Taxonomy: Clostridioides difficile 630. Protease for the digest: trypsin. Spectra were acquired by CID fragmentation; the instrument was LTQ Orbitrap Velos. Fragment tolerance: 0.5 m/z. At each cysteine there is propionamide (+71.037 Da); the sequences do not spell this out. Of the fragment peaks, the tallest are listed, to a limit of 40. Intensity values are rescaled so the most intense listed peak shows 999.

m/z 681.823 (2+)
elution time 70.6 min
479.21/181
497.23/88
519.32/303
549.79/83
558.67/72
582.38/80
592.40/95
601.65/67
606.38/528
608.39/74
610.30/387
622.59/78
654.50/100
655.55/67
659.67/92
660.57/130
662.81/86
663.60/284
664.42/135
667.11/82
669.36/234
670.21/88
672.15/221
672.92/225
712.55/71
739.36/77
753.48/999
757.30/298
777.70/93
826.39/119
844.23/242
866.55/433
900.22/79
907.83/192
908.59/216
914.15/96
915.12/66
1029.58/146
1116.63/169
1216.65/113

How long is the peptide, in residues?
It has 11 residues.

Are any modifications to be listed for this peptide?
The answer is no.

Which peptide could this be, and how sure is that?
DMSYIFSPQFK (0.99)

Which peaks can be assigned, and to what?
m/z 479.21: b4-H2O
m/z 497.23: b4
m/z 519.32: y4
m/z 606.38: y5
m/z 610.30: b5
m/z 672.92: precursor-H2O++
m/z 739.36: b6-H2O
m/z 753.48: y6
m/z 757.30: b6
m/z 826.39: b7-H2O
m/z 866.55: y7
m/z 1029.58: y8
m/z 1116.63: y9
m/z 1216.65: b10

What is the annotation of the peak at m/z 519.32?
The ion y4 accounts for m/z 519.32: the last 4 residues (PQFK), charge 1+.

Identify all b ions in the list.
b4, b5, b6 and b10.

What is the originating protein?
Adenylosuccinate lyase (purB, Q18BJ9), residues 21 to 31.